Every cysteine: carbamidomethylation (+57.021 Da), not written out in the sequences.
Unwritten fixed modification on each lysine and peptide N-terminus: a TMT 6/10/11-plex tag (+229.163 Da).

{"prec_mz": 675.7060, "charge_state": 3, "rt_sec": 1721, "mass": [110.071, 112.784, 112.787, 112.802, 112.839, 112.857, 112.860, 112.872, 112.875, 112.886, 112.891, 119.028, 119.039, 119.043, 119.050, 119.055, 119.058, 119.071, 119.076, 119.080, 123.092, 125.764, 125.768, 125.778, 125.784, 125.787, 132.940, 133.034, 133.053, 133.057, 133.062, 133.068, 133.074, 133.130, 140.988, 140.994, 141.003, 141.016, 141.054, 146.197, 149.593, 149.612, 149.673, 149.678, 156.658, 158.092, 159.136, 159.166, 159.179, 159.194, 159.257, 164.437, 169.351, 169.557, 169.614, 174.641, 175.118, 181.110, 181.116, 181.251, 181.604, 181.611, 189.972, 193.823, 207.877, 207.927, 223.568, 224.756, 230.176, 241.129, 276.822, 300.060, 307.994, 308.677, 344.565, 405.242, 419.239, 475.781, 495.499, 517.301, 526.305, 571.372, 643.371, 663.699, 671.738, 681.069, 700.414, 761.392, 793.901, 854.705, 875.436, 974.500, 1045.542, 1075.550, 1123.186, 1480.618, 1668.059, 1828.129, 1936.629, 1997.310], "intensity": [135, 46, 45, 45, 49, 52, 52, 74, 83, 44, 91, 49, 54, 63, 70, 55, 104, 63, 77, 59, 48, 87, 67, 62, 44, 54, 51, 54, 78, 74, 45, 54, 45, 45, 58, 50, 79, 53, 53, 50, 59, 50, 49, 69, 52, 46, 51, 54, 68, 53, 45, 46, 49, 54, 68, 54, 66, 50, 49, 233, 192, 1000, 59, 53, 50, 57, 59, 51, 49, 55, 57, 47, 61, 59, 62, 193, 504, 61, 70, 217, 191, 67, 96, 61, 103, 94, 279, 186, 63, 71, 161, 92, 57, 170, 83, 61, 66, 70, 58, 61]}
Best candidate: VIEEHITVNPSSPAFR (high)
Molecular formula: C88[13C]4H146N23[15N]O27
Share of listed intensity explained: 25%
Bond coverage: 8 of 15
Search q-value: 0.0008
Source protein: Toxin YhaV (yhaV, P64595)
Assignments: 175.12 is y1 | 761.39 is y7 | 875.44 is y8 | 974.50 is y9 | 1075.55 is y10 | 571.37 is b3 | 700.41 is b4 | 419.24 is b5 2+ | 475.78 is b6 2+ | 526.31 is b7 2+ | 158.09 is y1-NH3 | 517.30 is b7-H2O 2+ | 110.07 is H immonium

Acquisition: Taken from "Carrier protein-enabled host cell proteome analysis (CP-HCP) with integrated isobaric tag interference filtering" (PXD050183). The analysed material came from Escherichia coli. Sample details: strain: DH5-alpha; material: cell lysate digest; medium: LB broth. Peptides were generated by digestion with trypsin. Which instrument and fragmentation? Orbitrap Fusion and HCD.